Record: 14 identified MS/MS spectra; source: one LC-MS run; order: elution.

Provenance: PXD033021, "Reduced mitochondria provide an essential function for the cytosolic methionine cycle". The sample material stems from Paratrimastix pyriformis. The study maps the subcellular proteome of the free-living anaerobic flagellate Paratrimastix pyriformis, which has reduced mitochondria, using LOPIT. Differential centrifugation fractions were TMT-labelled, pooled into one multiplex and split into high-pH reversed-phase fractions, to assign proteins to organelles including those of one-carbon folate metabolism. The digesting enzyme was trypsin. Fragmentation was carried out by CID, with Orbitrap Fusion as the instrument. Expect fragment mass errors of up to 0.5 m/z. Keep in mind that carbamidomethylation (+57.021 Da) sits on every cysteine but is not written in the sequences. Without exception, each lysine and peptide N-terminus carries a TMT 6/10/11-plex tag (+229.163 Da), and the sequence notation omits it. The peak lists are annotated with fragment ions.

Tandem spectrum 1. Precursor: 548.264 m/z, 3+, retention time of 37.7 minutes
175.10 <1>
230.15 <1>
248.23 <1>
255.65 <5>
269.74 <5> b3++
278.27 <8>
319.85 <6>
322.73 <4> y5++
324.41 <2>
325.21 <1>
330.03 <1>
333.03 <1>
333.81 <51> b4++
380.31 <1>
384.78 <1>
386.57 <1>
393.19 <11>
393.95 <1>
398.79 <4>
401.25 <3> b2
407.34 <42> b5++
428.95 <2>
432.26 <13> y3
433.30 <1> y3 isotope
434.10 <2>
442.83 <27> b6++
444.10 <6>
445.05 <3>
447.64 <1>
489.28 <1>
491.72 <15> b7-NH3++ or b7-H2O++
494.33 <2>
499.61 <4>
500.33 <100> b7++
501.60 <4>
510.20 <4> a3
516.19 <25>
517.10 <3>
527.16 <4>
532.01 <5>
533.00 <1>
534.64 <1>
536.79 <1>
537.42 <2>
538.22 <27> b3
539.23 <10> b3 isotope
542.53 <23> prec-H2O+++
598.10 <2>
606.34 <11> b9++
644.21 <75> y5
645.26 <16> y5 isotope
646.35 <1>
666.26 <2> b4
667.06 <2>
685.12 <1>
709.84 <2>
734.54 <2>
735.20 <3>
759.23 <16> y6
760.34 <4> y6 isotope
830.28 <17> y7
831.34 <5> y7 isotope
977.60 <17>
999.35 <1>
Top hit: NGHQFADPDQER
Probability correct: 99%
Calculated monoisotopic mass: 1641.7698 Da
Matched intensity: 76%
Bond coverage: 7 of 11
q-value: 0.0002
Species: Paratrimastix pyriformis
Precursor neutral mass: 1641.770 Da

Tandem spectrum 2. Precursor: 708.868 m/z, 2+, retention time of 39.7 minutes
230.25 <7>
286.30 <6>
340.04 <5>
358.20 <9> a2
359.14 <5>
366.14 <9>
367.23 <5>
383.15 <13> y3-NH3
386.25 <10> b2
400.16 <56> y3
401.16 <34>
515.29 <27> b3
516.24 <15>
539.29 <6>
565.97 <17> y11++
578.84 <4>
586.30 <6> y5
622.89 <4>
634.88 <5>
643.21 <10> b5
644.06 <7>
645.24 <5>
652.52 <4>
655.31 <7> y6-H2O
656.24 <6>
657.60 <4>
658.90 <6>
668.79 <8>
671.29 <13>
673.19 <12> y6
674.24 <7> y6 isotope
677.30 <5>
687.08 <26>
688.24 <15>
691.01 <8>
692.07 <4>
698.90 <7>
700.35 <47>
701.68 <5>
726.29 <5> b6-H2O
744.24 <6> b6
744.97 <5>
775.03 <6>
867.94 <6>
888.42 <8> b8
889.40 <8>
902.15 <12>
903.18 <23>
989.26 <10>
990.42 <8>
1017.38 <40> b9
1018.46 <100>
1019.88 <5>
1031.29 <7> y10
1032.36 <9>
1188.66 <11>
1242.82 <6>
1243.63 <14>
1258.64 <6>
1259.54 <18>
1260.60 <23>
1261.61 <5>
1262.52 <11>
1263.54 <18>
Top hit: GVEGATSGEPQR
Probability correct: 99%
Calculated monoisotopic mass: 1415.7208 Da
Matched intensity: 29%
Bond coverage: 8 of 11
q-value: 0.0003
Species: Paratrimastix pyriformis
Precursor neutral mass: 1415.721 Da

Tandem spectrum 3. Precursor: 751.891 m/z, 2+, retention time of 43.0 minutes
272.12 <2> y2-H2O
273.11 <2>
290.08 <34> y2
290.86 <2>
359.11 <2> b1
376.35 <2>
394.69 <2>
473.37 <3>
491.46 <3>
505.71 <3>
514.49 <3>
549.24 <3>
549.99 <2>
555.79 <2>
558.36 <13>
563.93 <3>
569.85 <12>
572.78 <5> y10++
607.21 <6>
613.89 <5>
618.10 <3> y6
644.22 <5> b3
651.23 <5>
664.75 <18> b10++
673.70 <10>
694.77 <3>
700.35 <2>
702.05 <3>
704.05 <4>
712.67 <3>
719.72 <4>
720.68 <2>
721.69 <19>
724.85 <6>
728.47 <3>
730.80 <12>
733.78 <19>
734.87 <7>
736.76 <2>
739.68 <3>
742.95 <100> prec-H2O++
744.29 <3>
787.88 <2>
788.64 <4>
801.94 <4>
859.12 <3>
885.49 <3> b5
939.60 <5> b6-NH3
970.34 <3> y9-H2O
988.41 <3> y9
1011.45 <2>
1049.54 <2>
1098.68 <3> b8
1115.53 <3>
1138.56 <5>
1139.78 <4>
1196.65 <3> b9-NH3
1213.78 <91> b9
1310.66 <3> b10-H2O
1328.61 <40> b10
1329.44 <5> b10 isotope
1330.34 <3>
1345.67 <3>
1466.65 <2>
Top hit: ERELQAAADDR
Probability correct: 99%
Calculated monoisotopic mass: 1501.7688 Da
Matched intensity: 61%
Bond coverage: 7 of 10
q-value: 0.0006
Species: Paratrimastix pyriformis
Precursor neutral mass: 1501.767 Da

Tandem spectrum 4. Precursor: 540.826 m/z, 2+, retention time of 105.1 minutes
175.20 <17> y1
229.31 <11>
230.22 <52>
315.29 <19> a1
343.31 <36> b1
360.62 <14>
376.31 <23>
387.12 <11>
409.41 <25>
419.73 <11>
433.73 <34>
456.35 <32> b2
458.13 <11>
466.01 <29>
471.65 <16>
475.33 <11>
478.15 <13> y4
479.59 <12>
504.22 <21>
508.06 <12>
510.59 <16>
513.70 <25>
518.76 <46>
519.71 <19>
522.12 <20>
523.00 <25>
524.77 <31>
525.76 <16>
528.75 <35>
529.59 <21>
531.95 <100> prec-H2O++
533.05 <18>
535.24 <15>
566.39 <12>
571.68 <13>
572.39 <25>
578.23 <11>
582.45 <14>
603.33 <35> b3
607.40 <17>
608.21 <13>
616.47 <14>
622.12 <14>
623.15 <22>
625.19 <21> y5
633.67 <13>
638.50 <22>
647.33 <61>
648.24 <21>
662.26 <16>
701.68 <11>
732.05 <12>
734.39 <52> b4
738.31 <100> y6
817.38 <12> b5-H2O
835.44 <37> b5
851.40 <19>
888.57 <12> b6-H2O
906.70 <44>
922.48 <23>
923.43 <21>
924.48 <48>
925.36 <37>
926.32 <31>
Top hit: ILFMTAR
Probability correct: 99%
Calculated monoisotopic mass: 1079.6364 Da
Matched intensity: 30%
Bond coverage: 6 of 6
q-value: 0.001
Species: Paratrimastix pyriformis
Precursor neutral mass: 1079.637 Da

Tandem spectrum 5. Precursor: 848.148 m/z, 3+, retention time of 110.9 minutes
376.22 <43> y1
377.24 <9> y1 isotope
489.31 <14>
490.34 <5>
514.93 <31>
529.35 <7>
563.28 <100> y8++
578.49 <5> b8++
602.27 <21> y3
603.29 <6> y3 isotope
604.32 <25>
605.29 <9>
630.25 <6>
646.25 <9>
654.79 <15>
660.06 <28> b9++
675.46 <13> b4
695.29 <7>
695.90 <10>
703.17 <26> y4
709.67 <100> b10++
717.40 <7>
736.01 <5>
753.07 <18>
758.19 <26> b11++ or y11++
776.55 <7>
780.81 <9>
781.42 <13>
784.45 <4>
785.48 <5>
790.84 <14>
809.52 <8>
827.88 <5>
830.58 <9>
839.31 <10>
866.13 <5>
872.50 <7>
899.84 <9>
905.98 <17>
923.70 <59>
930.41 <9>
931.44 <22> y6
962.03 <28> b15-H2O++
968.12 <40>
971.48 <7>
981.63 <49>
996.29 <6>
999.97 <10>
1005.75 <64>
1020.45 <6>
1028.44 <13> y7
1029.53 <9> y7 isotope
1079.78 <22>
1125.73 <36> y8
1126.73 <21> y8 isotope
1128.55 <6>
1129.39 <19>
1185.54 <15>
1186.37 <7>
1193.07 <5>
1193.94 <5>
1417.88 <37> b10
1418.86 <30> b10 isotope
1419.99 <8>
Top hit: ANLFRPVQYVPPPMTPEK
Probability correct: 99%
Calculated monoisotopic mass: 2541.4183 Da
Matched intensity: 48%
Bond coverage: 9 of 17
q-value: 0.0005
Species: Paratrimastix pyriformis
Precursor neutral mass: 2541.422 Da

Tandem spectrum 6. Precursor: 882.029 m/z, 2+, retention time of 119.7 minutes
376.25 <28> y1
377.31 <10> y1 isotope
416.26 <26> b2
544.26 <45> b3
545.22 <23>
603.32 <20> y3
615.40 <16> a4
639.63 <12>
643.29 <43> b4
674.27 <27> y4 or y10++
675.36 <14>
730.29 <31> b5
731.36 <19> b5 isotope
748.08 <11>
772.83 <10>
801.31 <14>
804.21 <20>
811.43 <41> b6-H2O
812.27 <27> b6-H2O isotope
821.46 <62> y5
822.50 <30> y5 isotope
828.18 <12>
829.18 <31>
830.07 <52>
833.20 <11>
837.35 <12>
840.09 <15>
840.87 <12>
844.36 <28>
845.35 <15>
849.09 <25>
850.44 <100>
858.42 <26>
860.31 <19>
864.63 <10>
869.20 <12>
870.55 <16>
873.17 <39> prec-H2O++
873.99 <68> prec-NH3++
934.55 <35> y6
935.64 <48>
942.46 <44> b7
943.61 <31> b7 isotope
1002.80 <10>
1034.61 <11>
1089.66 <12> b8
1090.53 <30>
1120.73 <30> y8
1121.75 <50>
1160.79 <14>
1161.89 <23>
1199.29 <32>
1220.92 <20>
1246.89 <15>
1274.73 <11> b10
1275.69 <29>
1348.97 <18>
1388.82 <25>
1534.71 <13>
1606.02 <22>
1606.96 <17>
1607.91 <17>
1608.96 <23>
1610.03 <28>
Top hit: GEQVSVIFANIK
Probability correct: 99%
Calculated monoisotopic mass: 1762.0395 Da
Matched intensity: 42%
Bond coverage: 10 of 11
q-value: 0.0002
Species: Paratrimastix pyriformis
Precursor neutral mass: 1762.043 Da

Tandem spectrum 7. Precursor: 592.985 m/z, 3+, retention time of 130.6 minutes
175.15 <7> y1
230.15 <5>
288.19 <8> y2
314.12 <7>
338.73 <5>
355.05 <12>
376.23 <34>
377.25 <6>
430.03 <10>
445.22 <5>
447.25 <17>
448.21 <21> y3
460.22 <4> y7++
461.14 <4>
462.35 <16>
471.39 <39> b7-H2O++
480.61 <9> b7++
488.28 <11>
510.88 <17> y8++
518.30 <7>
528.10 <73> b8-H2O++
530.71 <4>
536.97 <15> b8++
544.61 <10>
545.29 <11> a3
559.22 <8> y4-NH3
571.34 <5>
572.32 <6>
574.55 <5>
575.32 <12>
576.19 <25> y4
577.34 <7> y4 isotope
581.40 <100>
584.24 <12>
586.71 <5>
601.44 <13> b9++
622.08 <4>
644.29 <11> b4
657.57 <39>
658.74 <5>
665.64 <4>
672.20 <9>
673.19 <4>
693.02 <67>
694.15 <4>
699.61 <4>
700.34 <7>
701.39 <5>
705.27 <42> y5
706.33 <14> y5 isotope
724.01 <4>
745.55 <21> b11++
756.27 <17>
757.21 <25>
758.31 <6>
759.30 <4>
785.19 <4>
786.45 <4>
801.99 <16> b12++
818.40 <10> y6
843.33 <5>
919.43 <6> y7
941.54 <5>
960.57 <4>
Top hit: VDEAITTLEQCIR
Probability correct: 99%
Calculated monoisotopic mass: 1775.9290 Da
Matched intensity: 42%
Bond coverage: 9 of 12
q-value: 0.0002
Species: Paratrimastix pyriformis
Precursor neutral mass: 1775.933 Da

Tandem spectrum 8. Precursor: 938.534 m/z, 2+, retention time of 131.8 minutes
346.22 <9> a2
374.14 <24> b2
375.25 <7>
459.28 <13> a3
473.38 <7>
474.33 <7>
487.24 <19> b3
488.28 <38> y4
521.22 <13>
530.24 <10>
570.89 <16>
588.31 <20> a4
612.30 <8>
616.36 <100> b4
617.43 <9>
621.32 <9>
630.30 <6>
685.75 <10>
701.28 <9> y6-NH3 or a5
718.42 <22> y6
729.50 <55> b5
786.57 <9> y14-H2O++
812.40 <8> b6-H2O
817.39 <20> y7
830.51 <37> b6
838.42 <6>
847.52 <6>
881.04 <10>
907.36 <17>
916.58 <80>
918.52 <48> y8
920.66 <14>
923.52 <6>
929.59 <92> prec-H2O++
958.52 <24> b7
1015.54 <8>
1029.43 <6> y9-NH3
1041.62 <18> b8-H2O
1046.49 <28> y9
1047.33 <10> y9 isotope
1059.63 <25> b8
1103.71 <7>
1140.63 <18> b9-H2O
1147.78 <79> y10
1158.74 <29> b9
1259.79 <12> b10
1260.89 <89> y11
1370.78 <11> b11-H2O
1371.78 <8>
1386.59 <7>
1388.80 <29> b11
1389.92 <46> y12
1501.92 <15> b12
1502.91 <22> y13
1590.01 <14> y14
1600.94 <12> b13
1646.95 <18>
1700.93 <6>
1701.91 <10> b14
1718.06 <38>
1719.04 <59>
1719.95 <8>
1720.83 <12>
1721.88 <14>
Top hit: GSLELTQTVTELVTR
Probability correct: 99%
Calculated monoisotopic mass: 1875.0516 Da
Matched intensity: 71%
Bond coverage: 14 of 14
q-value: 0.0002
Species: Paratrimastix pyriformis
Precursor neutral mass: 1875.053 Da

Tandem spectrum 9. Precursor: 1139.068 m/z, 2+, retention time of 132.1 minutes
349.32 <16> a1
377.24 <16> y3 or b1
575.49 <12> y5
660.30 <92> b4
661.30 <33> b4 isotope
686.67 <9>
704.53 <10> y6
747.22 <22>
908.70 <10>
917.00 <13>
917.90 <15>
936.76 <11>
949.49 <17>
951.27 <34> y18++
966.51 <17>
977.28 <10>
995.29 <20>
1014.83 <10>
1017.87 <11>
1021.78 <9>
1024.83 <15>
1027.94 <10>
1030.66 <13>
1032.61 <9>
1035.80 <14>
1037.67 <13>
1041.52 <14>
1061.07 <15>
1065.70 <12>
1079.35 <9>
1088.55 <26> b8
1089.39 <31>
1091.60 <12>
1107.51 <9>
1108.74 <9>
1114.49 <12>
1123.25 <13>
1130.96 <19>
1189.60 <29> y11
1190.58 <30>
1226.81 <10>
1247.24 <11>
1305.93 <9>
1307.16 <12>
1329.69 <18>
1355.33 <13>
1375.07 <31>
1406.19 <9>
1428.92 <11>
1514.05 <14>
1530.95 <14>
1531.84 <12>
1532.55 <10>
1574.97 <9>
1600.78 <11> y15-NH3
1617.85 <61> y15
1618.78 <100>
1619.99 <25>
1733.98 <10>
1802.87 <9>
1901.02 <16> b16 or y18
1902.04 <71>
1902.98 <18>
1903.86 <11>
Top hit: FPADSPEDETAAIEVVAMR
Probability correct: 90%
Calculated monoisotopic mass: 2276.1198 Da
Matched intensity: 29%
Bond coverage: 5 of 18
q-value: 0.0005
Species: Paratrimastix pyriformis
Precursor neutral mass: 2276.121 Da

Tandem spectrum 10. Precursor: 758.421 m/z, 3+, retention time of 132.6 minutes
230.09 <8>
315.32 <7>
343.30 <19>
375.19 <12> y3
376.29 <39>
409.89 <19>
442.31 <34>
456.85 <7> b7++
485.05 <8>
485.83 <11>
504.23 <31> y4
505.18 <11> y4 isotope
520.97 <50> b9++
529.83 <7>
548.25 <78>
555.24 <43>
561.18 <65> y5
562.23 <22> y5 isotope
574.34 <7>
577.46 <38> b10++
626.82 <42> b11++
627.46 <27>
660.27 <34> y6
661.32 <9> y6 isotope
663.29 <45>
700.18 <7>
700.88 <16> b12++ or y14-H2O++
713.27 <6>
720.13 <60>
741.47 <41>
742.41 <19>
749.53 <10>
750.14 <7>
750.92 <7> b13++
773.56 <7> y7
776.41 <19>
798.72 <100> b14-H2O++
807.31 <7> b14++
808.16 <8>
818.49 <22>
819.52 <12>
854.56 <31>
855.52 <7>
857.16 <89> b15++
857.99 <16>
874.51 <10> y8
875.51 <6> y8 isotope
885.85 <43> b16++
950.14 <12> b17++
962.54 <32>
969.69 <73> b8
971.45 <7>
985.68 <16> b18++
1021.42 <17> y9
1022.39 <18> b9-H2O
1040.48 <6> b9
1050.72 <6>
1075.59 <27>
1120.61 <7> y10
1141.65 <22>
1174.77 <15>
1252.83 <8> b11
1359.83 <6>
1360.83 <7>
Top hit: VAAQQQGGALVFTLVGEAER
Probability correct: 99%
Calculated monoisotopic mass: 2272.2378 Da
Matched intensity: 51%
Bond coverage: 12 of 19
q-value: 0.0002
Species: Paratrimastix pyriformis
Precursor neutral mass: 2272.241 Da

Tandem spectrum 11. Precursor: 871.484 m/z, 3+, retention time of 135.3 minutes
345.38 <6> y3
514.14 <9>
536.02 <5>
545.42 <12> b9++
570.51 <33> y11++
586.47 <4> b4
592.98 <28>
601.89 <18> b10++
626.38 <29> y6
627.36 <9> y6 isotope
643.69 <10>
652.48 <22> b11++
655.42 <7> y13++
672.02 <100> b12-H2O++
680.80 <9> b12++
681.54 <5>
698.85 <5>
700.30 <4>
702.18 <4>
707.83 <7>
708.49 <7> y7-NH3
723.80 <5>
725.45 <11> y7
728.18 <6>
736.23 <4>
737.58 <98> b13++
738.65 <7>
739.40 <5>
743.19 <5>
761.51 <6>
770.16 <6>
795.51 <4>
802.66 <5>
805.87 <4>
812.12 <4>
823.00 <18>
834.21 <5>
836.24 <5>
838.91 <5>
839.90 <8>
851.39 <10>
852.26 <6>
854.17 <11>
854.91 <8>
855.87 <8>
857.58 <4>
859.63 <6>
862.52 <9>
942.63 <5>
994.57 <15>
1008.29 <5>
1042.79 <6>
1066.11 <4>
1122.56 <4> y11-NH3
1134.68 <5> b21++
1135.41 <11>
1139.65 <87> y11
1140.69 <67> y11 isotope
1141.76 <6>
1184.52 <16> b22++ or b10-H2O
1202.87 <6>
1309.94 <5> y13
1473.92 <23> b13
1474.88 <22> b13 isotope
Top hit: GVTVTDADTITGIPTSEVPALVAR
Probability correct: 90%
Calculated monoisotopic mass: 2611.4272 Da
Matched intensity: 66%
Bond coverage: 9 of 23
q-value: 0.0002
Species: Paratrimastix pyriformis
Precursor neutral mass: 2611.430 Da

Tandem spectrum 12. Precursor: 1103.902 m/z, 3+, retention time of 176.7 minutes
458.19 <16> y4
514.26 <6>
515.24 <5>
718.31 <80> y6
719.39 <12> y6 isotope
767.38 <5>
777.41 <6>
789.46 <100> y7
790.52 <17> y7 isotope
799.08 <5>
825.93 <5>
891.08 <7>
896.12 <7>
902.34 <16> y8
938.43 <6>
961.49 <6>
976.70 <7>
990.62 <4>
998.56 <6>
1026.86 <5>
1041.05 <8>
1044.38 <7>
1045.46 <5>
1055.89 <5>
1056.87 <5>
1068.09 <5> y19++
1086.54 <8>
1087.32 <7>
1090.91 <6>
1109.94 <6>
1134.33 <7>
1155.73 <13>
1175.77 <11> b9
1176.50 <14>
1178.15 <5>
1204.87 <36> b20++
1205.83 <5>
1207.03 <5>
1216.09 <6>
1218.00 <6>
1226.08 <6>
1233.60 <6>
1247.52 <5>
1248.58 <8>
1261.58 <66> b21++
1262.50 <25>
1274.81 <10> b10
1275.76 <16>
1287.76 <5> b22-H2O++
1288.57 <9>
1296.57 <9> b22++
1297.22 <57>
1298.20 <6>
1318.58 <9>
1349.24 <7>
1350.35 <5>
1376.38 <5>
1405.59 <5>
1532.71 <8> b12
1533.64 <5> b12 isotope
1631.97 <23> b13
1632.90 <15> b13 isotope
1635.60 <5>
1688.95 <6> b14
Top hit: TLAQAFNSIVEEVGTTCEEVIAPYPVSR
Probability correct: 90%
Calculated monoisotopic mass: 3308.6801 Da
Matched intensity: 54%
Bond coverage: 9 of 27
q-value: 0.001
Species: Paratrimastix pyriformis
Precursor neutral mass: 3308.684 Da

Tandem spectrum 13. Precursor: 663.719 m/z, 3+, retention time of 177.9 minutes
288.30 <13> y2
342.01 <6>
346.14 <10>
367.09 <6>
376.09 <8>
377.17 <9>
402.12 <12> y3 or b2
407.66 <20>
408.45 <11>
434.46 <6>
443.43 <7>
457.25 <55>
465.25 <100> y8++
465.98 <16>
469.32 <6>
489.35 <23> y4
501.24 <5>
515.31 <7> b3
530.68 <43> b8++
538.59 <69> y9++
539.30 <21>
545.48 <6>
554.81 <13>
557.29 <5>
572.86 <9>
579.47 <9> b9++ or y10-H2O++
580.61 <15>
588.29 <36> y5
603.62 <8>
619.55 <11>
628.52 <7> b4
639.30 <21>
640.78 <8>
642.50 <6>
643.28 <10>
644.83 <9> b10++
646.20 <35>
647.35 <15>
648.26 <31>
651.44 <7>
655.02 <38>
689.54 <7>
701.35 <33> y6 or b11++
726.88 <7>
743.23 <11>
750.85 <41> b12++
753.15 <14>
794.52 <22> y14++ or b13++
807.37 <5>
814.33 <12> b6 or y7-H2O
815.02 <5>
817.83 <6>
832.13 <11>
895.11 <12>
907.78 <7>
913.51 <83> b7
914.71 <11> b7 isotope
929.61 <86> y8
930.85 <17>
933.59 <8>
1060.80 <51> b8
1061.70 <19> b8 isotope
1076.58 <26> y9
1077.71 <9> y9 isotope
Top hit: TALLDAVFPMLVSNLR
Probability correct: 99%
Calculated monoisotopic mass: 1988.1332 Da
Matched intensity: 58%
Bond coverage: 8 of 15
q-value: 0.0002
Species: Paratrimastix pyriformis
Precursor neutral mass: 1988.135 Da

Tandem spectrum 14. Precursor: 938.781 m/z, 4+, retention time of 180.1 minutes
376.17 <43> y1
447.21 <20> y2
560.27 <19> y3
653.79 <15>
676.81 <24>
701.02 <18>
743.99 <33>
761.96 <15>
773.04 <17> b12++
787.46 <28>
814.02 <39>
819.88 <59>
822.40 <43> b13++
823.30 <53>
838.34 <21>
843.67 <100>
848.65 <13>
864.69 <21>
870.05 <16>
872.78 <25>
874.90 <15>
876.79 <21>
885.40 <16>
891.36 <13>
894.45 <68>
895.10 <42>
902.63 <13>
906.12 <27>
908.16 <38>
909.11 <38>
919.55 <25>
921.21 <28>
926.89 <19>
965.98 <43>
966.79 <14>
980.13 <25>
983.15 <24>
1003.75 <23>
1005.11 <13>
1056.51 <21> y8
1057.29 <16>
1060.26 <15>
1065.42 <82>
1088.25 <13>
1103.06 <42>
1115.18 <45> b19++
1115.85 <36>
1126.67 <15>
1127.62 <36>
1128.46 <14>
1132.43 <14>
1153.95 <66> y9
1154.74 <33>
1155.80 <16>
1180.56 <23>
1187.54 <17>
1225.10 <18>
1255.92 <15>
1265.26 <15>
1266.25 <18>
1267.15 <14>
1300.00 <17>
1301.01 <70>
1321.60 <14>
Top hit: FLADASNPDRDIVSQVSALEVAAPQALALLAK
Probability correct: 90%
Calculated monoisotopic mass: 3751.0926 Da
Matched intensity: 15%
Bond coverage: 8 of 31
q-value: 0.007
Species: Paratrimastix pyriformis
Precursor neutral mass: 3751.095 Da